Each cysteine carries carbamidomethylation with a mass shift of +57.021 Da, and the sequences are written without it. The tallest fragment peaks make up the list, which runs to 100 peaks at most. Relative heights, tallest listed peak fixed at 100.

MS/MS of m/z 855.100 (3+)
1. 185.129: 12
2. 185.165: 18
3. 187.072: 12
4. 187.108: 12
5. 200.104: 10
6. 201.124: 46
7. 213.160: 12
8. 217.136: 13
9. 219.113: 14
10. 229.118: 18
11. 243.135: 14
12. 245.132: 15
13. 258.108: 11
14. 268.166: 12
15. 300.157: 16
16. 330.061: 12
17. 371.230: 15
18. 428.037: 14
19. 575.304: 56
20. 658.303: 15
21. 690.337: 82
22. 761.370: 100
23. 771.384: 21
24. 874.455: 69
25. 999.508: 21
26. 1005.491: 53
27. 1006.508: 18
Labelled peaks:
- IA internal, 185.129
- VL-28 internal, 185.165
- GE internal, 187.072
- a(2), 201.124
- VL internal, 213.160
- LM-28 internal, 217.136
- FA internal, 219.113
- b(2), 229.118
- EI internal, 243.135
- LM internal, 245.132
- GEA internal, 258.108
- DIA internal, 300.157
- y(3)-18, 371.230
- y(5), 575.304
- y(6), 690.337
- y(7), 761.370
- b(8), 771.384
- y(8), 874.455
- b(10), 999.508
- y(9), 1005.491
Peptide call: LDIATGEAVEFAEVLMIAN[Deamidated]GEEIK, 0.90
Mods: deamidation on N19; Chemical formula: C113H183N25O40S; From protein: Large ribosomal subunit protein bL21 (rplU, A6TEK5); Residues: 25-48; Taxon: Klebsiella pneumoniae; Observed mass: 2562.278 Da

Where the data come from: Sample species: Klebsiella pneumoniae. Recorded for this sample: extract: phosphopeptide enrichment. The protein sample was treated with trypsin for digestion. Analysis was carried out on TripleTOF 5600.